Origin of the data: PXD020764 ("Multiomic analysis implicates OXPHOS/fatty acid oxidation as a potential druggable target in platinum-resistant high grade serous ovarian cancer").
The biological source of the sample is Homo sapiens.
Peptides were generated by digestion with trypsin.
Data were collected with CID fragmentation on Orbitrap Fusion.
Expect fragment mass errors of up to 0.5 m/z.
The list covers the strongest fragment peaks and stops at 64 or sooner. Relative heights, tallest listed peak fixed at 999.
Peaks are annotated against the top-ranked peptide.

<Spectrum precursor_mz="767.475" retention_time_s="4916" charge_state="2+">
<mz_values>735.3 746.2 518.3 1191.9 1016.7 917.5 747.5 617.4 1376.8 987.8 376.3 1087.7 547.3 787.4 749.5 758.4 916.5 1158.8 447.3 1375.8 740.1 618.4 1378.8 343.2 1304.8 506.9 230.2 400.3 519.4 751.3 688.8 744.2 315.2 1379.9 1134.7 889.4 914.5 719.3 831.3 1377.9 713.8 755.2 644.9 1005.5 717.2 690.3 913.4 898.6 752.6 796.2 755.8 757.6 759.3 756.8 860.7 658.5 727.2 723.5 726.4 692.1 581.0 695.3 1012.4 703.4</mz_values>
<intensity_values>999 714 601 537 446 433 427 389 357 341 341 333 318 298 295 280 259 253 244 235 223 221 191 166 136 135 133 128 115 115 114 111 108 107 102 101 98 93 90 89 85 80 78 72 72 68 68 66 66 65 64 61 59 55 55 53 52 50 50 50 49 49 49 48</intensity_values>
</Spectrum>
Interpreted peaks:
y3: 518.3
y9: 1191.9
b7: 1016.7
b6: 917.5
b5: 747.5
y4: 617.4
y7: 987.8
y1: 376.3
b8: 1087.7
b3: 547.3
y5: 787.4
precursor-H2O 2+: 758.4
y6: 916.5
b9: 1158.8
y2: 447.3
b1: 343.2
b2: 400.3
a1: 315.2
y8: 1134.7
y6-H2O: 898.6
Proposed peptides:
#1 [+229.1629]-IGFAEK[+42.0106]VAAK[+229.1629] (prob. 99%)
Formula: C66[13C]8H122N14[15N]2O18; Matched intensity: 50%; Cleavages seen: 9 of 9; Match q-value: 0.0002; Source protein: Fumarate hydratase, mitochondrial (FH, P07954); Position in protein: 287-296; Organism: Homo sapiens; Measured neutral mass: 1532.935 Da